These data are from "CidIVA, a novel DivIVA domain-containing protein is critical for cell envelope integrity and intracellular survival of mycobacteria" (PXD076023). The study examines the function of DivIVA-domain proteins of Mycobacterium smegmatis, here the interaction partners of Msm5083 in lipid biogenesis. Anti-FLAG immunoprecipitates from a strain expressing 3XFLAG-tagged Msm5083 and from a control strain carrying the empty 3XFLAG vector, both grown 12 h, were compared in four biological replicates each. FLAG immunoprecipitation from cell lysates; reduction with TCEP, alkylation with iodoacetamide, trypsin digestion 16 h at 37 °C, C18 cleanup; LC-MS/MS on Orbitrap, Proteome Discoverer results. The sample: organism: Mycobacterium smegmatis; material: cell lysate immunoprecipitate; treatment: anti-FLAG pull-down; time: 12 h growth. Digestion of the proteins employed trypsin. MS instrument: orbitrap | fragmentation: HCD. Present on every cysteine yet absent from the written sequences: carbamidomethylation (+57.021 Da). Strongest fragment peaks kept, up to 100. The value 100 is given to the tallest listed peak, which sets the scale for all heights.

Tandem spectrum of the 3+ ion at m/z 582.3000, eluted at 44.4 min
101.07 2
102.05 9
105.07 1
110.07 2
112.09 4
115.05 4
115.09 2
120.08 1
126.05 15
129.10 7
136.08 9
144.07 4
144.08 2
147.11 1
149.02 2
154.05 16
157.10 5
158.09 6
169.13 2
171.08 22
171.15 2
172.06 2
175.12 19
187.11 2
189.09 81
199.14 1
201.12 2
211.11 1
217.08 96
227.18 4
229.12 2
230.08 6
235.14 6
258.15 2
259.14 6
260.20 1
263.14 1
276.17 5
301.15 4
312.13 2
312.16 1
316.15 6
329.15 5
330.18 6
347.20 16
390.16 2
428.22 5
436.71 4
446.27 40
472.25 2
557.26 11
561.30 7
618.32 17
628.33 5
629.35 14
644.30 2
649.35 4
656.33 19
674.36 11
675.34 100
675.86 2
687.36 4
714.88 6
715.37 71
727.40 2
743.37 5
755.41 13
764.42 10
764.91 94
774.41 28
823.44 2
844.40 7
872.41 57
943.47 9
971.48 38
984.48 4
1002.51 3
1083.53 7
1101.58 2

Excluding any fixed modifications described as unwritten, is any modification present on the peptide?
Yes, the peptide carries deamidation on N13.

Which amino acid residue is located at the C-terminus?
R, arginine.

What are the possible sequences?
* SEVGDRVEVVGGN[+0.9840]VATR (99%)

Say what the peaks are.
675.34 = y7; 217.08 = b2; 764.91 = y15++; 189.09 = a2; 715.37 = y14++; 872.41 = b8; 446.27 = y4; 971.48 = b9; 774.41 = y8; 175.12 = y1; 618.32 = y6; 347.20 = y3; 629.35 = y12++; 102.05 = imm(E); 561.30 = y5; 129.10 = internal VG-CO; 259.14 = y2-NH3; 330.18 = y3-NH3; 230.08 = internal GGN[+0.9840]; 158.09 = y1-NH3; 316.15 = b3; 276.17 = y2; 157.10 = internal VG; 329.15 = internal VGGN[+0.9840]; 743.37 = b7; 436.71 = b8++; 115.05 = internal GG; 112.09 = imm(R-NH3); 301.15 = y6-NH3++; 1002.51 = y10; 1101.58 = y11; 171.15 = internal VV-CO; 644.30 = b6; 201.12 = internal EV-CO; 258.15 = y2-H2O; 229.12 = internal EV; 199.14 = internal VV; 211.11 = internal EV-H2O